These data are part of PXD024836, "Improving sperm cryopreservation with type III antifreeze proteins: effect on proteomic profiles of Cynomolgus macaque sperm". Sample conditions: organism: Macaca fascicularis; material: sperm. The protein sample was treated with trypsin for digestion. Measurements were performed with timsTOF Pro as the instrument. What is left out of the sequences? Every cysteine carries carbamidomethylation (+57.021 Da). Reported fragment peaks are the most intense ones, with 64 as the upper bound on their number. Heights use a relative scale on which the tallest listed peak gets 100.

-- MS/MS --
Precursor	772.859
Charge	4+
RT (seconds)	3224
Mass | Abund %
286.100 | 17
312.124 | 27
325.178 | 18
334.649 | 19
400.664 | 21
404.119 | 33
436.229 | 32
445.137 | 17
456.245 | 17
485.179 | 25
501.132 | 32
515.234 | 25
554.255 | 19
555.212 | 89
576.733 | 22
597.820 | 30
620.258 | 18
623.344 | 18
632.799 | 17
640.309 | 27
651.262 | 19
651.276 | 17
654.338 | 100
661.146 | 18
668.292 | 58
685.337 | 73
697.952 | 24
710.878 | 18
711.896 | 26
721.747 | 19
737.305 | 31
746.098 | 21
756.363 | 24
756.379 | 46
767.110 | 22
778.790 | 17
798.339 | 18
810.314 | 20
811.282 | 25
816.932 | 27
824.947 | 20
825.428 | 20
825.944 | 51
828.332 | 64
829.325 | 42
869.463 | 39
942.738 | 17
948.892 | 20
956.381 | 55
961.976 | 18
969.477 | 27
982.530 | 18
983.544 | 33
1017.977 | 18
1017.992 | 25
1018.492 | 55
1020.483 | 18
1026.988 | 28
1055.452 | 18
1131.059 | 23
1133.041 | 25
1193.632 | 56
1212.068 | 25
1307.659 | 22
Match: SHSENLCQVD(-h2o)CQDLLNPNLLAGIHCAK (leaning, 80%) / SHSENLCQVDCQD(-h2o)LLNPNLLAGIHCAK (doubtful, 10%)
Observed mass: 3087.407 Da
Peaks accounted for (first sequence): b3 = 312.12, b6++ = 334.65, CQD internal = 404.12, CQVD(-h2o) internal = 485.18, D(-h2o)CQD internal = 501.13, y4 = 515.23, b5 = 555.21, b10++ = 576.73, b6-NH3 = 651.28, y12++ = 654.34, b6 = 668.29, y6 = 685.34, y13++ = 710.88, y7 = 756.38, b7-H2O = 810.31, b7-NH3 = 811.28, y15++ = 824.95, b7 = 828.33, y8 = 869.46, b8 = 956.38, y9 = 982.53, b9 = 1055.45, y20++ = 1131.06, y11 = 1193.63, y12 = 1307.66